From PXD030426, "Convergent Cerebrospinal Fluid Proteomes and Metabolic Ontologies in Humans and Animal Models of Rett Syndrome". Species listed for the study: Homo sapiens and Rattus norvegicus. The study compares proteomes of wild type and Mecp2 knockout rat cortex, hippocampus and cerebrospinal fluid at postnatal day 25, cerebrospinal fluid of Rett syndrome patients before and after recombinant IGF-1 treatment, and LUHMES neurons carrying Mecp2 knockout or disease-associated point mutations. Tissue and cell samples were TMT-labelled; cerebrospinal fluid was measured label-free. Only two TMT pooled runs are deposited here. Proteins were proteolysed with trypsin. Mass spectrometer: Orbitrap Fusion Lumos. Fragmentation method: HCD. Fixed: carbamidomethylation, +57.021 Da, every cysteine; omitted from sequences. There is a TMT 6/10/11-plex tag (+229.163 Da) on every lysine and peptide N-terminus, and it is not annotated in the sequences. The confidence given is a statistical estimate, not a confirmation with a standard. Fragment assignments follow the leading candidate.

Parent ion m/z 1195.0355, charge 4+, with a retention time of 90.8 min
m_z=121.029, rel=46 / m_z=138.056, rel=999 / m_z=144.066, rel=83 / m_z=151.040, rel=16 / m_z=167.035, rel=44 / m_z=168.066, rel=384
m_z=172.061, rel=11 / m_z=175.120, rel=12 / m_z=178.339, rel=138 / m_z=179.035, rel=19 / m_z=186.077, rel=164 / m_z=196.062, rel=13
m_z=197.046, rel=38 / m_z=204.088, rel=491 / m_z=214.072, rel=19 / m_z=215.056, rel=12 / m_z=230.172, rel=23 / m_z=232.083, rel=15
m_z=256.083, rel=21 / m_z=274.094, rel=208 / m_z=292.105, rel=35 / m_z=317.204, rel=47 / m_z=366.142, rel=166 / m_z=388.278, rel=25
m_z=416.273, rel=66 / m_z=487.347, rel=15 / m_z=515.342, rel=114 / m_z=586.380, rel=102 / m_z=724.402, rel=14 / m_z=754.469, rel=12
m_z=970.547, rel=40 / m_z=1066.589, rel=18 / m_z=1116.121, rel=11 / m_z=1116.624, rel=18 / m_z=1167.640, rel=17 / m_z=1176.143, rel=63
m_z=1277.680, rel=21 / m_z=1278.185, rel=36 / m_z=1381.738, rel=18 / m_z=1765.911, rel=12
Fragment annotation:
y1: 175.120
y6: 724.402
b1: 317.204
b2: 416.273
b3: 515.342
b4: 586.380
b6: 754.469
b8: 970.547
a2: 388.278
a3: 487.347
ox HexNAc fragment: 138.056
ox HexNAc fragment: 144.066
ox HexNAc-2H2O: 168.066
ox HexNAc-H2O: 186.077
ox HexNAc: 204.088
ox HexHexNAc: 366.142
Y1(2+): 1176.143
Y2(2+): 1277.680
tag ion: 230.172
Y2(2+) M+1: 1278.185
Proposed peptide: SVVAPATDGGLNLTSTFLR with an N-glycan of about 2629 Da, composition not settled
Confidence: 90%